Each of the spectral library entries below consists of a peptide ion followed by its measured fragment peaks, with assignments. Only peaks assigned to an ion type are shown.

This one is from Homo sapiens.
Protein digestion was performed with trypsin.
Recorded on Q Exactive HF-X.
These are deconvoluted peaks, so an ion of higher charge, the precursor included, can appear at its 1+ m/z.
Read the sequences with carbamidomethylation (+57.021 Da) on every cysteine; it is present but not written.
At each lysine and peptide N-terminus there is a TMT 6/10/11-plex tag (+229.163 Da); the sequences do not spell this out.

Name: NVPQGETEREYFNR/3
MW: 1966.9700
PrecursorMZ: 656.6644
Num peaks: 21
102.055 5 imm. E
112.087 21 imm. R-NH3
120.081 20 imm. F
136.076 23 imm. Y
158.092 14 y1-NH3
175.119 56 y1
230.170 50 whole tag
344.213 25 b1
415.286 12 a2
436.230 3 y3
442.721 3 y6^2
443.281 39 b2
599.293 9 y4
728.336 8 y5
984.486 3 precursor^2
1097.496 3 y8-NH3
1114.524 9 y8
1508.678 6 y12-NH3
1525.702 24 y12
1532.750 5 b11
1967.974 100 precursor
Probability: 0.99

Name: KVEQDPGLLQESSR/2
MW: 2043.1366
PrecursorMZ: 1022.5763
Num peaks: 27
175.119 4 y1
230.170 9 whole tag
262.151 1 y2
349.183 6 y3
478.225 2 y4
559.433 2 a1
587.428 9 b1
589.258 1 y5-NH3
606.284 1 y5
606.855 3 b7^2
658.504 1 a2
686.498 3 b2
787.547 1 a3
815.540 4 b3
848.488 2 b11^2
943.601 3 b4
968.514 3 y9-H2O
969.502 4 y9-NH3
986.527 91 y9
1058.626 61 b5
1297.788 3 a8
1325.783 7 b8
1358.655 1 y12
1438.868 5 b9
1457.724 2 y13
1566.926 3 b10
2044.146 100 precursor
Probability: 0.99

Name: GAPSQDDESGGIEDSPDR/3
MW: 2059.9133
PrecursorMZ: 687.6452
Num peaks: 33
101.071 16 imm. Q
102.055 26 imm. E
158.092 8 y1-NH3
175.119 93 y1
202.082 6 internal SGG
228.135 6 internal GGI
230.170 54 whole tag
287.192 7 b1
330.234 13 a2
357.177 8 internal GGIE
358.228 100 b2
359.121 6 internal QDD
370.172 18 y3-NH3
387.198 18 y3
455.282 8 b3
474.231 80 y4
514.321 7 a4
524.302 16 b4-H2O
542.314 41 b4
589.258 24 y5
642.380 9 a5
652.364 12 b5-H2O
670.374 20 b5
700.293 10 y6-H2O
718.300 47 y6
785.399 20 b6
831.385 9 y7
888.407 24 y8
900.427 29 b7
945.427 40 y9
1029.470 8 b8
1032.459 35 y10
1230.542 13 b11
Probability: 0.99